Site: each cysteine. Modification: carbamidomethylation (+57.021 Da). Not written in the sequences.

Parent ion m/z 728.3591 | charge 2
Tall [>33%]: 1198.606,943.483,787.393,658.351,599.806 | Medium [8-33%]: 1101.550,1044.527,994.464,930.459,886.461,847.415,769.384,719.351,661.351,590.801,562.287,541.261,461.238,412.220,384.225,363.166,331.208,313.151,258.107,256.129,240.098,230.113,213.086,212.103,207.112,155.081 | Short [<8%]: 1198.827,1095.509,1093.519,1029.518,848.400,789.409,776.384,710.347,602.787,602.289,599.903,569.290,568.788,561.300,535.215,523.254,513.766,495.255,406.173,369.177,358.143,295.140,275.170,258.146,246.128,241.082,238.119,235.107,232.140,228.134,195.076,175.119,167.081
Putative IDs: {"QEPGTGVEPTEVGR": 0.99}
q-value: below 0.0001; Protein: Adhesin domain-containing protein (Bd3310, Q6MI60); Residues: 190-203; Taxon: Bdellovibrio bacteriovorus; Precursor neutral mass: 1454.704 Da; Order not shown by the fragments: Q1-E2, T10-E11
Interpreted peaks: 1198.606 y(12), 658.351 y(6), 599.806 y(12)++, 787.393 y(7), 943.483 y(9), 240.098 b(2)-H2O, 590.801 y(12)-H2O++, 719.351 precursor-H2O++, 230.113 a(2), 1101.550 y(11), 1044.527 y(10), 331.208 y(3), 258.107 b(2), 541.261 internal PGTGVE, 256.129 internal PGT, 886.461 y(8), 313.151 internal PGTG, 155.081 internal PG, 412.220 internal PGTGV, 769.384 y(7)-H2O, 238.119 internal PGT-H2O, 232.140 y(2), 241.082 b(2)-NH3, 175.119 y(1), 258.146 internal TGV, 513.766 y(10)-H2O++, 561.300 y(5)
Apparently also in the isolation window: YAQVM(ox)ADVTGEQK, 2+, precursor 728.34. Ions: 235.107 b(2), 275.170 y(2), 363.166 b(3), 461.238 y(4), 661.351 y(6), 847.415 y(8), 1093.519 y(10)

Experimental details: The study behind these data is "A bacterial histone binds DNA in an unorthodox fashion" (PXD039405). The sample: organism: Bdellovibrio bacteriovorus; material: cells; extract: whole cell extract; method: Q Exactive, HCD, 120 min gradient. Proteins were proteolysed with trypsin. Ions fragmented via HCD.